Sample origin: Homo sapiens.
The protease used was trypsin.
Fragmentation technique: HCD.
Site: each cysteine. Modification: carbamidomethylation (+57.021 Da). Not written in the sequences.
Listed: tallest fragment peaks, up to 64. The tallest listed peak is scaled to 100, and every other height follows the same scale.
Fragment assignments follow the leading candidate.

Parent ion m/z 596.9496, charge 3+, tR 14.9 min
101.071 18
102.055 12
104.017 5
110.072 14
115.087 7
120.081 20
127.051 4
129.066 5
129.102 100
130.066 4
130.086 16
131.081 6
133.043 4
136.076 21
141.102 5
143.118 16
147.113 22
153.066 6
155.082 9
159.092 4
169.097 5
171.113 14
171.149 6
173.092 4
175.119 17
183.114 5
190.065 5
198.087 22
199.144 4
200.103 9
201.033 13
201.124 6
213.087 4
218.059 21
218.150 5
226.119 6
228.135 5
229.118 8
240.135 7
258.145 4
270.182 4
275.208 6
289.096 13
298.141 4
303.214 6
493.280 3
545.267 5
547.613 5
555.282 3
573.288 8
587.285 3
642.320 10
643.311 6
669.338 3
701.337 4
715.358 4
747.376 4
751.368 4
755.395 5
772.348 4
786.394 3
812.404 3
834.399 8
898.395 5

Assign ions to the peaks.
147.113	y1 +K
275.208	y2 +K
493.280	y4 +SM
751.368	y6 +EE
898.395	y7 +M[+15.9949]
587.285	y9²⁺ +FK
701.337	y11²⁺ +VE
786.394	y13²⁺ +AV
218.059	b2 +GC
289.096	b3 +A
129.102	y1-H2O
130.086	y1-NH3
834.399	y7-CH4SO
669.338	y11-CH4SO²⁺
190.065	a2
270.182	int AVV
102.055	imm E
120.081	imm F
133.043	imm C(cam)

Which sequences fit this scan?
GCAVVEFKM[+15.9949]EESMKK
Confidence: confident, 99%